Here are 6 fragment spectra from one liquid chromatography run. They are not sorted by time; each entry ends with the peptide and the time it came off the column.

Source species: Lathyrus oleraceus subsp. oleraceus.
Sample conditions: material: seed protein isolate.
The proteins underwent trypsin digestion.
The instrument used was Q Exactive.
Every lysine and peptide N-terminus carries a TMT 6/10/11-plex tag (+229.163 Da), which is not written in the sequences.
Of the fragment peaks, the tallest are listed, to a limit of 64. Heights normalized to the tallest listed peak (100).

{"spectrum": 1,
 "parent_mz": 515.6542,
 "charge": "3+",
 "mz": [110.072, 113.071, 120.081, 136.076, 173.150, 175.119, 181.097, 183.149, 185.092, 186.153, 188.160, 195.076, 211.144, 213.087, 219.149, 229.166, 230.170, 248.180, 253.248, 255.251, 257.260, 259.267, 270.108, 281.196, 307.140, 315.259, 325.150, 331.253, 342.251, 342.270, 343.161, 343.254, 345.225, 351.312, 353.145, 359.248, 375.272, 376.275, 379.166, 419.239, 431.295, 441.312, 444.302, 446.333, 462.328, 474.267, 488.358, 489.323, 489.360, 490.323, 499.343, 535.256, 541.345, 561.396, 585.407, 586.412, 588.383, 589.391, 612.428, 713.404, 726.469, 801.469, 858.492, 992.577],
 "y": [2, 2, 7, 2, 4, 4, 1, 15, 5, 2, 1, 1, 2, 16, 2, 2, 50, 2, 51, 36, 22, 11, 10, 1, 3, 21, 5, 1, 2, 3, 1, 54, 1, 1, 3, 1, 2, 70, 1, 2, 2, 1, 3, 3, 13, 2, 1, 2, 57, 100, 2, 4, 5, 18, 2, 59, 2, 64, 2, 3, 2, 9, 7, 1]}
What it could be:
1) IFVPDGTPLK, 99%
Ion assignments: b2 (490.323), y1 (376.275), b3 (589.391), y3 (586.412), y2 (489.360), b1 (343.254), whole tag (230.170), a1 (315.259), a3 (561.396), int. PD (213.087), int. PL-28 (183.149), a2 (462.328), int. PDG (270.108), b5 (801.469), b6 (858.492), immonium F (120.081), int. PD-28 (185.092), int. PL (211.144), y5-18 (726.469), y1-17 (359.248)
RT: 65.4 min

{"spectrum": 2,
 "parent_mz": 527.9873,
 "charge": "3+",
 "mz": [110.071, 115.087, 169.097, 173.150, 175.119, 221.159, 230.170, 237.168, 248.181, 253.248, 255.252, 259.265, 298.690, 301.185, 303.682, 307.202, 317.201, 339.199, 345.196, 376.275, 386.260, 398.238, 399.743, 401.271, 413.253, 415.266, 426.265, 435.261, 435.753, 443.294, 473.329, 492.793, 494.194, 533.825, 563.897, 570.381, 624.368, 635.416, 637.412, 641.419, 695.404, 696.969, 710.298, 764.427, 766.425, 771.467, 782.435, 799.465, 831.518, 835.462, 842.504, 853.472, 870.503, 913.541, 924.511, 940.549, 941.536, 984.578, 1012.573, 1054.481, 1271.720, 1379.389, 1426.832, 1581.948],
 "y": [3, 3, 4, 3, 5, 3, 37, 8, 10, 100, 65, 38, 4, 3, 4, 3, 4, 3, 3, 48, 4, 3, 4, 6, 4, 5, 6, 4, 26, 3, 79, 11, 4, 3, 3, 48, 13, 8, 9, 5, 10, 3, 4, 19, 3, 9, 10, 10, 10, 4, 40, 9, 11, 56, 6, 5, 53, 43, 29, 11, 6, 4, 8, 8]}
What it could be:
1) GRPTASAAAPPK, 99%
Ion assignments: y2 (473.329), a8 (913.541), b8 (941.536), y3 (570.381), y1 (376.275), a9 (984.578), a7 (842.504), whole tag (230.170), b9 (1012.573), b7^2 (435.753), b4-17 (624.368), b7 (870.503), b6-17 (782.435), b5-17 (695.404), b6 (799.465), a6 (771.467), b7-17 (853.472), p (1581.948), y2^2 (237.168), b8-17 (924.511), b2-17 (426.265), y4 (641.419), b2 (443.294)
RT: 24.8 min

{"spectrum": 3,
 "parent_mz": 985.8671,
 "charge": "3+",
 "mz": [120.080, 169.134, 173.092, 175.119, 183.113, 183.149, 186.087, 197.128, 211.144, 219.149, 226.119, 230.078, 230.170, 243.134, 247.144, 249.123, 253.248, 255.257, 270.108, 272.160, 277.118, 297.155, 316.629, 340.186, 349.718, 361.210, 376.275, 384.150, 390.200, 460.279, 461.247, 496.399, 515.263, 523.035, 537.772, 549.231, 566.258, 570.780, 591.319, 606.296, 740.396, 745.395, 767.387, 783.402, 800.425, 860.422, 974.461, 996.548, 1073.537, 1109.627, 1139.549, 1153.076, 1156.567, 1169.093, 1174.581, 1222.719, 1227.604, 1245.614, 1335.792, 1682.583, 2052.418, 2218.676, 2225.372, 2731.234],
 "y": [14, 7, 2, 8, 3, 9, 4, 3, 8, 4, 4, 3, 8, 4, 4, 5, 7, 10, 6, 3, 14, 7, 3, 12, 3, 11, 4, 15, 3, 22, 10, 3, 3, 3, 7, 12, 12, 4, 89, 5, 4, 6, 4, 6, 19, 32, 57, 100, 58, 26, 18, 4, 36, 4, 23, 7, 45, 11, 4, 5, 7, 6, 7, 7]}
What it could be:
1) MVMPGDNVTAVFELILPVPLETGQR, 99%
Ion assignments: y9 (996.548), b3 (591.319), b8 (1073.537), b7 (974.461), b10-18 (1227.604), b9-18 (1156.567), b6 (860.422), y10 (1109.627), b9 (1174.581), b2 (460.279), y7 (800.425), int. PGDN (384.150), int. FE (277.118), immonium F (120.080), int. PLE (340.186), b10 (1245.614), b1 (361.210), y4 (461.247), int. LP-28 (183.149), whole tag (230.170), int. LP (211.144), y1 (175.119), int. PV-28 (169.134), y11 (1222.719), int. PGD (270.108), b5 (745.395), y7-17 (783.402), int. FE-28 (249.123), int. VF (247.144), int. EL (243.134), int. VF-28 (219.149), y12 (1335.792), int. GQ (186.087), int. DN (230.078), int. FEL (390.200), int. VTA (272.160), int. PV (197.128), int. TA (173.092)
RT: 109.3 min

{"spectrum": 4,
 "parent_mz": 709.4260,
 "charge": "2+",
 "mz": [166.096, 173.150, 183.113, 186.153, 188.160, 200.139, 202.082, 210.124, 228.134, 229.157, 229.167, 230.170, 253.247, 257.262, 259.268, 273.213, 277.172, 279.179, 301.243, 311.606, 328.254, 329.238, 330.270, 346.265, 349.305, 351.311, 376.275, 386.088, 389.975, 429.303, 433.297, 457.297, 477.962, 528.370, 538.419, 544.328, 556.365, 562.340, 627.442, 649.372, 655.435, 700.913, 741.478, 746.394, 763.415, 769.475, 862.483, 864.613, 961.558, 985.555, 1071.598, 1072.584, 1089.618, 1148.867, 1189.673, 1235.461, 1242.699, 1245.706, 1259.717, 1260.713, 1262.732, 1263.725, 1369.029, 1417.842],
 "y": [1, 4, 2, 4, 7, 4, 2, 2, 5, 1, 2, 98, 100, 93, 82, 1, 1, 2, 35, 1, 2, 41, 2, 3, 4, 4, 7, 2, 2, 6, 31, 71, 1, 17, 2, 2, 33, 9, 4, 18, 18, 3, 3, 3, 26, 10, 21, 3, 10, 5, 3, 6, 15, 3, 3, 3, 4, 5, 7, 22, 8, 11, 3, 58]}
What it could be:
1) VQVVNSEGK, 99%
Ion assignments: whole tag (230.170), b2 (457.297), p (1417.842), b1 (329.238), a1 (301.243), b3 (556.365), y2 (433.297), y5 (763.415), y6 (862.483), b4 (655.435), y4 (649.372), a3 (528.370), y8 (1089.618), y7 (961.558), b5 (769.475), y3 (562.340), y1 (376.275), a2 (429.303), y8-17 (1072.584), int. QV (228.134), b7 (985.555), a4 (627.442), int. QV-28 (200.139), y5-17 (746.394), y8-18 (1071.598), p-17^2 (700.913), a5 (741.478), int. NS (202.082), y3-18 (544.328)
RT: 37.4 min

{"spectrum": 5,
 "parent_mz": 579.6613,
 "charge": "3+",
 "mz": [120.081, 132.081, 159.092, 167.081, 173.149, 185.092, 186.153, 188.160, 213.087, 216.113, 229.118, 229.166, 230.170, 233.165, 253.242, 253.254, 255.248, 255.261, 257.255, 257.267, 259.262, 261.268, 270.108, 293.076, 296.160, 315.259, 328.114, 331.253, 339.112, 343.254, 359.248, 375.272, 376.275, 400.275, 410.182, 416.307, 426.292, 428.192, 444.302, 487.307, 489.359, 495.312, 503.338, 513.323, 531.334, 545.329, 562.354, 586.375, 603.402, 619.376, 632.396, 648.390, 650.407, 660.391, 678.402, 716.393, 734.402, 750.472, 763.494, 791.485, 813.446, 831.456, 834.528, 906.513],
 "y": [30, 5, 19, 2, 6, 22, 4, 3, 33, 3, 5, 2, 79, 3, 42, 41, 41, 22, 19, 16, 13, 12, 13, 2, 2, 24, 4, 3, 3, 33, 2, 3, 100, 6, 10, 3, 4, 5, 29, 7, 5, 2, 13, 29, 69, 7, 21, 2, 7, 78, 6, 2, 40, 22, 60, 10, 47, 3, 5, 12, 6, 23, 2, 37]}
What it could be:
1) ITSFLDPDGWK, 99%
Ion assignments: y1 (376.275), whole tag (230.170), y3 (619.376), b3 (531.334), b4 (678.402), y4 (734.402), a4 (650.407), b6 (906.513), b1 (343.254), int. DP (213.087), immonium F (120.081), b3-18 (513.323), b2 (444.302), a1 (315.259), y5 (831.456), int. DP-28 (185.092), b4-18 (660.391), y2 (562.354), immonium W (159.092), a3 (503.338), int. PDG (270.108), b5 (791.485), y4-18 (716.393), y2-17 (545.329), y5-18 (813.446), a5 (763.494), int. LD (229.118), int. DPD (328.114), b2-18 (426.292), a2 (416.307), y1-17 (359.248)
RT: 79.6 min

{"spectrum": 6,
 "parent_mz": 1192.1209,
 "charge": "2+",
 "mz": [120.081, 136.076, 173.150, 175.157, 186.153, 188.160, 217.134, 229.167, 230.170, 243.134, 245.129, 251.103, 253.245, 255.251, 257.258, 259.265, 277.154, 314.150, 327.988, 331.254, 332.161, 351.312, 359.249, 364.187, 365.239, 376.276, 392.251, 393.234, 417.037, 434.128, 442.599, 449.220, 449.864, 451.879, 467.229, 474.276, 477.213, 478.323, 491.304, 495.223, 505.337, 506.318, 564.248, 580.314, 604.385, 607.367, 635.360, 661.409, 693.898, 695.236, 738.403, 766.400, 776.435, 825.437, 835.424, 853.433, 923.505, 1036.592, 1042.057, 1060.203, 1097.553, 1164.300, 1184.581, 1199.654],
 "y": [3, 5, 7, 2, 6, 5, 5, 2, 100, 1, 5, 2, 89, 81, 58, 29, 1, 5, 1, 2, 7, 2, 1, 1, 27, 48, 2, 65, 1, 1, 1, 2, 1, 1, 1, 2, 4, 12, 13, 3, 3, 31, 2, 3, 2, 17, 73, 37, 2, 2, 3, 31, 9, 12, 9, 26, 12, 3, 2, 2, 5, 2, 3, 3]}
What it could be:
1) YIEMSPFSYLFDGLDK, 99%
Ion assignments: whole tag (230.170), b3 (635.360), b1 (393.234), y1 (376.276), y4 (661.409), b4 (766.400), b2 (506.318), a1 (365.239), b5 (853.433), a3 (607.367), y2 (491.304), a2 (478.323), y6 (923.505), a5 (825.437), y5 (776.435), b5-18 (835.424), int. SPF (332.161), immonium Y (136.076), int. PF (245.129), int. SPF-18 (314.150), b7 (1097.553), int. PF-28 (217.134), y8 (1199.654), y7 (1036.592), b8 (1184.581), a4 (738.403), int. PFSY (495.223), immonium F (120.081), y3 (604.385), int. SY (251.103), y2-17 (474.276), y1-17 (359.249), int. YL (277.154), int. SYL (364.187), int. IE (243.134)
RT: 97.1 min